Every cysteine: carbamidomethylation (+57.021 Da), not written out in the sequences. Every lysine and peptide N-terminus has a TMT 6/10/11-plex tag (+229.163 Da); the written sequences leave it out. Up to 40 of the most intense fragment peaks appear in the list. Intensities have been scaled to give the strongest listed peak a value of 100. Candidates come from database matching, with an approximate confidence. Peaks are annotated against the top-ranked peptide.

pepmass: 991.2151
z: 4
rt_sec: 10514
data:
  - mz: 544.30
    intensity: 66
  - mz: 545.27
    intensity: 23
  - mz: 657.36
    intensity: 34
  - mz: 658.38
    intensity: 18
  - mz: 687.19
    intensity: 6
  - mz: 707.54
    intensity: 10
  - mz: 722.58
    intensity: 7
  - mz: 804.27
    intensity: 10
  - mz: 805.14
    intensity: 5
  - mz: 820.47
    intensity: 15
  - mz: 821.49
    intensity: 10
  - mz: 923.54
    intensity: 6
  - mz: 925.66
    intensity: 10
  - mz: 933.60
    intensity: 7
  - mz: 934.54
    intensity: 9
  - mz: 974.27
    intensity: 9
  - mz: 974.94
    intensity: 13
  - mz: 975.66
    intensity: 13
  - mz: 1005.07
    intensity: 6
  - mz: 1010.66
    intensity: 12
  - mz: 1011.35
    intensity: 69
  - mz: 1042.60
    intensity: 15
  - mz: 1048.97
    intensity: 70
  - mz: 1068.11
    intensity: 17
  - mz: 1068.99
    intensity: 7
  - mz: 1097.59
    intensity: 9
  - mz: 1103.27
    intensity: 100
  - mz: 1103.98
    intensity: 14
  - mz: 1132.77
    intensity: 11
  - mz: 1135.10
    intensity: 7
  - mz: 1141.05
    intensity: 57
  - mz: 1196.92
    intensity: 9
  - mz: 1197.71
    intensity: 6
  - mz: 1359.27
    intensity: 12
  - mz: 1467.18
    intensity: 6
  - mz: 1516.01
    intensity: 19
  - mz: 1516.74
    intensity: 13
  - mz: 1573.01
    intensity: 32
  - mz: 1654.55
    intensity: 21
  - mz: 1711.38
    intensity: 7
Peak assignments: y5+ at 544.30; y6+ +L at 657.36; y7+ +Y at 820.47; y8+ +L at 933.60; b11++ at 687.19; b12++ +A at 722.58; b13++ +Y at 804.27; b16++ +NQV at 974.94; b19++ +WEE at 1196.92; y17-H2O++ or y17-NH3++ at 1048.97; y5+ isotope at 545.27; y6+ isotope at 658.38
Leading candidate: QGMSHGELSSEAYNQVWEECYSQVLYLPGQSR
Est. probability: 0.90
Other candidates: nothing close
Formula: C169[13C]4H258N45[15N]O57S2
Precursor mass error: +1.6 ppm
Intensity explained: 35%
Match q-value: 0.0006
Protein's organism: Homo sapiens
Measured neutral mass: 3960.831 Da

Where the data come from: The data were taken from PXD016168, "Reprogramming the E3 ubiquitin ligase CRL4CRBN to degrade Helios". Origin (species): Homo sapiens. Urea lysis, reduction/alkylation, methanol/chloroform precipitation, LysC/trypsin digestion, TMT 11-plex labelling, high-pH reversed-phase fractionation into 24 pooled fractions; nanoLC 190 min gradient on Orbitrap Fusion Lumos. Sample details: run type: fraction series; strain: Jurkat; material: cells; health: T-cell acute lymphoblastic leukemia cell line; time: 4 hours; tmt channels: vehicle (DMSO) x3, ALV1 1 µM, ALV2 1 µM; fraction: 8. Protein digestion was performed with trypsin. Run on Orbitrap Fusion Lumos, fragmented with CID. Fragments were measured at unit resolution, so match them within 0.5 m/z.